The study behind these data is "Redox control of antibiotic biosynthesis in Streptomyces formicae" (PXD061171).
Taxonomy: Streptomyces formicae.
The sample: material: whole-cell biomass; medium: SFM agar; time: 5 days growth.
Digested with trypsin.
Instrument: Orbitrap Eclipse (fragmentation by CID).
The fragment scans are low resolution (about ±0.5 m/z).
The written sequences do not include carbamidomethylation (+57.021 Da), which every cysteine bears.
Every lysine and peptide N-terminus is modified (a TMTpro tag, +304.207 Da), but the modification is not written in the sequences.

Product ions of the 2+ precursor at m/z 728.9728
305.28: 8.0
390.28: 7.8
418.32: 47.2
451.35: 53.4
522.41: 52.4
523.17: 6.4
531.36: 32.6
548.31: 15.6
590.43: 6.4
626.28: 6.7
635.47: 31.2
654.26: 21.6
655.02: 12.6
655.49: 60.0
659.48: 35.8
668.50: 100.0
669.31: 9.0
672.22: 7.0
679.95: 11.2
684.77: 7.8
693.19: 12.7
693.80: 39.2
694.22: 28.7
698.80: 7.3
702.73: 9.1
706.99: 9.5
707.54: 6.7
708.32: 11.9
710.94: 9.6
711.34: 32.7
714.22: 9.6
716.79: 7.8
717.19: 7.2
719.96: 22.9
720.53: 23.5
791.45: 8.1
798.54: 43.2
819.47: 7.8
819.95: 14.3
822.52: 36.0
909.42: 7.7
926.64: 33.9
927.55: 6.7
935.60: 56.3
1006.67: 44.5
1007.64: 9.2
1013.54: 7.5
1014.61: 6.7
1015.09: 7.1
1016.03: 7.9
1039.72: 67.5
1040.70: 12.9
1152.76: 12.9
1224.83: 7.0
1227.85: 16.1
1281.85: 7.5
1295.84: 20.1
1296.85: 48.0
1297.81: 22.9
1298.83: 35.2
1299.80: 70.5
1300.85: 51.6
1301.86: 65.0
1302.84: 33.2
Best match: LLQYLAK [99%]
Modifications: only the fixed ones
Formula: C57[13C]14H119N11[15N]4O16
Calculated monoisotopic mass: 1455.9310 Da
Bonds covered: 6 of 6
Protein's organism: Streptomyces formicae
Marked peaks: {"y1": 451.35, "y2": 522.41, "y3": 635.47, "y4": 798.54, "y5": 926.64, "y6": 1039.72, "b1": 418.32, "b2": 531.36, "b3": 659.48, "b4": 822.52, "b5": 935.60, "b6": 1006.67, "a1": 390.28, "precursor-H2O^2": 719.96, "y5 isotope": 927.55, "b6 isotope": 1007.64, "y6 isotope": 1040.70}